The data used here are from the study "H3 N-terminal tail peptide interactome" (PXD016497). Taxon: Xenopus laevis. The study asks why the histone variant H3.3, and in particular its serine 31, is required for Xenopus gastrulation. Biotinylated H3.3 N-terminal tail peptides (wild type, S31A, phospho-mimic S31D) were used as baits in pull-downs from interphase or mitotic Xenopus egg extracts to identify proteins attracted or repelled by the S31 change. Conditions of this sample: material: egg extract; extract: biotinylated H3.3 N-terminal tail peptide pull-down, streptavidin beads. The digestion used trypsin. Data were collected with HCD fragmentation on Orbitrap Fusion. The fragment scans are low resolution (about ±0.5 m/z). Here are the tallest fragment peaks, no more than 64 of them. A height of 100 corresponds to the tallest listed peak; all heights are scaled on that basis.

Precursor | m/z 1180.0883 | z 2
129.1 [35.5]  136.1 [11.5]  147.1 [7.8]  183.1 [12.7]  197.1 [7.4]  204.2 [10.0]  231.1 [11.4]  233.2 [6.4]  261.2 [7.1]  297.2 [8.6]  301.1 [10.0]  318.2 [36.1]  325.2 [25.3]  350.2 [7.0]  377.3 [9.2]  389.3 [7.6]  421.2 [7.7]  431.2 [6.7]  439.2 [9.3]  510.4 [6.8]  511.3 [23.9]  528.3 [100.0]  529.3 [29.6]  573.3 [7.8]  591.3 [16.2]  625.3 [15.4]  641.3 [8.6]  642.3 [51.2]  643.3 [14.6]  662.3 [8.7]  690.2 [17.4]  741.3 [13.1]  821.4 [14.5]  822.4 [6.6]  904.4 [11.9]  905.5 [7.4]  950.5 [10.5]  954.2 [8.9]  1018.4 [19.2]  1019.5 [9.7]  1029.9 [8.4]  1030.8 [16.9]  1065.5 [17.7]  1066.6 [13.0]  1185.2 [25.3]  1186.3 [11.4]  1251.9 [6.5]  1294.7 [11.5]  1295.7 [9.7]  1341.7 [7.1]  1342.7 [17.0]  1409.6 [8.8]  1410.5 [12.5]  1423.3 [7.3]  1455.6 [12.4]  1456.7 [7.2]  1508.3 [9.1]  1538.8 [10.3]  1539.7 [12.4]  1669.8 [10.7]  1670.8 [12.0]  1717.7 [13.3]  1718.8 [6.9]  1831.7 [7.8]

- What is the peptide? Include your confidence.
  KIFSDVMEDLYNYVNPLNGK
Certainty: confident
Could also be: none close

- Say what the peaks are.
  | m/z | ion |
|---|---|
| 129.1 | y1-H2O |
| 136.1 | imm. Y |
| 147.1 | y1 |
| 204.2 | y2 |
| 301.1 | y3-NH3 |
| 318.2 | y3 |
| 389.3 | b3 |
| 431.2 | y4 |
| 510.4 | y5-H2O |
| 511.3 | y5-NH3 |
| 528.3 | y5 |
| 529.3 | y5 isotope |
| 573.3 | b5-H2O |
| 591.3 | b5 |
| 625.3 | y6-NH3 |
| 642.3 | y6 |
| 643.3 | y6 isotope |
| 662.3 | a6 |
| 690.2 | b6 |
| 741.3 | y7 |
| 821.4 | b7 |
| 822.4 | b7 isotope |
| 904.4 | y8 |
| 905.5 | y8 isotope |
| 950.5 | b8 |
| 1018.4 | y9 |
| 1019.5 | y9 isotope |
| 1065.5 | b9 |
| 1066.6 | b9 isotope |
| 1294.7 | y11 |
| 1295.7 | y11 isotope |
| 1341.7 | b11 |
| 1409.6 | y12 |
| 1455.6 | b12 |
| 1456.7 | b12 isotope |
| 1538.8 | y13 |
| 1669.8 | y14 |
| 1670.8 | y14 isotope |
| 1717.7 | b14 |
| 1718.8 | b14 isotope |
| 1831.7 | b15 |

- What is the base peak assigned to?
  Peak m/z 528.3 -> y5: the last 5 residues (PLNGK), charge 1+.

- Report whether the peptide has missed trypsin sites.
  Yes; the enzyme missed 1, after K1.